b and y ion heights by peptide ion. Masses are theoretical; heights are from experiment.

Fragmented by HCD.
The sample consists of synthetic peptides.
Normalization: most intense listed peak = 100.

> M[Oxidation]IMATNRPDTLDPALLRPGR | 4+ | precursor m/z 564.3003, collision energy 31
175.119 [3] <y1>
261.127 [10] <b2>
329.193 [6] <y3>
356.235 [1] <y6++>
391.753 [1] <y7++>
392.167 [3] <b3>
440.280 [100] <y8++>
474.268 [1] <y13+++>
497.793 [1] <y9++>
554.335 [2] <y10++>
564.316 [56] <y15+++>
574.265 [1] <b10++>
597.999 [7] <y16+++>
604.859 [3] <y11++>
621.678 [20] <y17+++>
662.373 [4] <y12++>
665.358 [59] <y18+++>
703.053 [4] <y19+++>
710.899 [2] <y13++>
782.500 [1] <y7>
879.552 [1] <y8>

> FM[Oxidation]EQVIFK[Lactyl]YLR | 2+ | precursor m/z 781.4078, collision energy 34
175.119 [32] <y1>
288.203 [9] <y2>
295.111 [34] <b2>
424.154 [16] <b3>
451.266 [14] <y3>
552.212 [11] <b4>
651.281 [5] <b5>
651.382 [19] <y4>
798.451 [72] <y5>
911.535 [100] <y6>
1010.603 [55] <y7>
1138.662 [48] <y8>
1267.704 [95] <y9>

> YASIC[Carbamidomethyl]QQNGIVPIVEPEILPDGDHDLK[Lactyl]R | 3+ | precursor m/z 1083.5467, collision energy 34
175.119 [15] <y1>
235.108 [13] <b2>
322.140 [10] <b3>
375.235 [4] <y2>
435.224 [2] <b4>
456.730 [4] <y7++>
488.319 [31] <y3>
514.244 [4] <y8++>
562.770 [16] <y9++>
603.346 [8] <y4>
619.312 [6] <y10++>
740.405 [66] <y5>
788.902 [7] <y13++>
912.453 [54] <y7>
1027.480 [8] <y8>
1124.533 [100] <y9>
1237.617 [27] <y10>
1350.701 [13] <y11>
1479.744 [4] <y12>
1576.797 [48] <y13>
1705.839 [5] <y14>
1804.908 [4] <y15>

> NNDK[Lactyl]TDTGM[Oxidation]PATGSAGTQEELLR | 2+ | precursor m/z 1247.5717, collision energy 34
175.119 [16] <y1>
229.093 [10] <b2>
344.120 [11] <b3>
401.287 [10] <y3>
530.330 [12] <y4>
544.236 [9] <b4>
659.372 [8] <y5>
945.500 [17] <y8>
1016.537 [15] <y9>
1103.569 [11] <y10>
1160.591 [35] <y11>
1261.638 [20] <y12>
1429.728 [100] <y14>

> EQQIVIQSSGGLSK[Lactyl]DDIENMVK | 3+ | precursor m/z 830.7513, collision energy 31
147.113 [57] <y1>
246.181 [9] <y2>
258.108 [19] <b2>
377.222 [15] <y3>
386.167 [31] <b3>
424.713 [4] <y7++>
482.226 [4] <y8++>
491.265 [16] <y4>
499.251 [21] <b4>
582.284 [10] <y9++>
598.320 [29] <b5>
620.307 [36] <y5>
625.800 [9] <y10++>
682.342 [4] <y11++>
711.404 [13] <b6>
733.391 [14] <y6>
739.364 [1] <y13++>
782.880 [1] <y14++>
839.462 [9] <b7>
848.418 [45] <y7>
890.425 [1] <y16++>
926.494 [3] <b8>
935.973 [8] <b17++>
963.445 [39] <y8>
996.501 [1] <y18++>
1000.495 [100] <b18++>
1057.516 [4] <b19++>
1127.569 [2] <b11>
1163.561 [19] <y9>
1250.593 [61] <y10>
1363.677 [5] <y11>
1420.699 [5] <y12>
1477.720 [7] <y13>
1564.752 [3] <y14>
1651.784 [6] <y15>

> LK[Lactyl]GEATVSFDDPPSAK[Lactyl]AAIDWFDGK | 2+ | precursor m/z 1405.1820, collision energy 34
147.113 [6] <y1>
204.134 [30] <y2>
314.207 [65] <b2>
319.161 [41] <y3>
371.229 [28] <b3>
466.230 [45] <y4>
500.271 [23] <b4>
571.309 [21] <b5>
652.309 [53] <y5>
672.356 [8] <b6>
739.370 [8] <y13++>
767.336 [75] <y6>
787.896 [8] <y14++>
880.420 [28] <y7>
951.457 [41] <y8>
1022.494 [41] <y9>
1222.610 [18] <y10>
1293.647 [10] <y11>
1380.679 [15] <y12>
1477.732 [25] <y13>
1574.785 [100] <y14>

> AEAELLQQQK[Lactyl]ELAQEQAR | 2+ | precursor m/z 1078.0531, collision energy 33
175.119 [61] <y1>
201.087 [89] <b2>
246.156 [44] <y2>
272.124 [60] <b3>
401.167 [42] <b4>
503.257 [51] <y4>
514.251 [38] <b5>
631.316 [53] <y5>
702.353 [100] <y6>
815.437 [63] <y7>
944.480 [42] <y8>
1144.596 [43] <y9>
1272.654 [29] <y10>
1400.713 [42] <y11>
1528.771 [41] <y12>

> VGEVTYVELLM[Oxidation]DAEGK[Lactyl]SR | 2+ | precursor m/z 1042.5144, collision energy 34
157.097 [30] <b2>
175.119 [100] <y1>
262.151 [13] <y2>
286.140 [86] <b3>
385.208 [14] <b4>
519.289 [51] <y4>
648.331 [12] <y5>
649.319 [21] <b6>
719.368 [79] <y6>
834.395 [36] <y7>
955.459 [20] <b17++>
981.431 [46] <y8>
1094.515 [42] <y9>
1207.599 [33] <y10>
1336.641 [55] <y11>
1435.710 [35] <y12>
1436.698 [16] <b13>
1598.773 [17] <y13>
1699.821 [16] <y14>